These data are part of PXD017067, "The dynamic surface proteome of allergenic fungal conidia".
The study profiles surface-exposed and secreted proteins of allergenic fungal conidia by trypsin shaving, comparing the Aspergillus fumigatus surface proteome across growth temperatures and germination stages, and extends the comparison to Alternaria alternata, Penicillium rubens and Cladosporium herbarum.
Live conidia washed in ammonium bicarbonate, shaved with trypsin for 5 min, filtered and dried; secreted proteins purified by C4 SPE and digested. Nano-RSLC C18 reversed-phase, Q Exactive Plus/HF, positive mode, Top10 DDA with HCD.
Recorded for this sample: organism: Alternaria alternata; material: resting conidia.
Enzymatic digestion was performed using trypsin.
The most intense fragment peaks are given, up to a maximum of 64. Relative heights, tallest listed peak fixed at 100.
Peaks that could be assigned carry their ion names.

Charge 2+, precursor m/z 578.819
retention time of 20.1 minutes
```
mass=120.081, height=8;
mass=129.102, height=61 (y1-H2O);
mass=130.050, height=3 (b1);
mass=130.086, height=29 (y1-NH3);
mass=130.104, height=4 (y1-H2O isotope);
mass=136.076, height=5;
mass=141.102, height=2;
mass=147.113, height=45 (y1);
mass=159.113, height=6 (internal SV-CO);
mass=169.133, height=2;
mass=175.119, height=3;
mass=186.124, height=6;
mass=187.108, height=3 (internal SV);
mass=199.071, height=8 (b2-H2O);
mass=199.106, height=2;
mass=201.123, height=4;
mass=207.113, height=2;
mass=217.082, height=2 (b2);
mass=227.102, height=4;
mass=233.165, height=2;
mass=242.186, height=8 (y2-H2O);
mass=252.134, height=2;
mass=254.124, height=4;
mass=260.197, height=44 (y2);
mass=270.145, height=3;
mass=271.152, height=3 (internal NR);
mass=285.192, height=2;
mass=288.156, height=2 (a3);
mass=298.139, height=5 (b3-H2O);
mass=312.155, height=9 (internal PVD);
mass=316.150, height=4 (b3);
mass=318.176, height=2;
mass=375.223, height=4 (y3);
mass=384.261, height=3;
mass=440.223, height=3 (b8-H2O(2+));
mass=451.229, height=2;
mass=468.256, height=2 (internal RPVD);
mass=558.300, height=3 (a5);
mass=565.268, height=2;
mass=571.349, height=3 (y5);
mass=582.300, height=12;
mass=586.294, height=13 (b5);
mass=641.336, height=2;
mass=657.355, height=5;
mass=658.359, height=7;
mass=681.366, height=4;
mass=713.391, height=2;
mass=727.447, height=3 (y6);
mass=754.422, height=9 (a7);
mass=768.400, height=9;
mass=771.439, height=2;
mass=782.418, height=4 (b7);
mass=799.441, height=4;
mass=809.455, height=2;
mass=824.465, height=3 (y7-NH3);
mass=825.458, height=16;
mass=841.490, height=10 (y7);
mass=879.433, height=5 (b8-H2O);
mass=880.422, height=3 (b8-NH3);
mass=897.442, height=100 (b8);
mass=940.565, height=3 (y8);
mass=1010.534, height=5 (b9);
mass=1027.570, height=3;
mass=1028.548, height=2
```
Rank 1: [+42.0106]-SSVNRPVDLK
Match confidence: near certain
Bond coverage: 8 of 9
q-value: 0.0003
Measured neutral mass: 1155.623 Da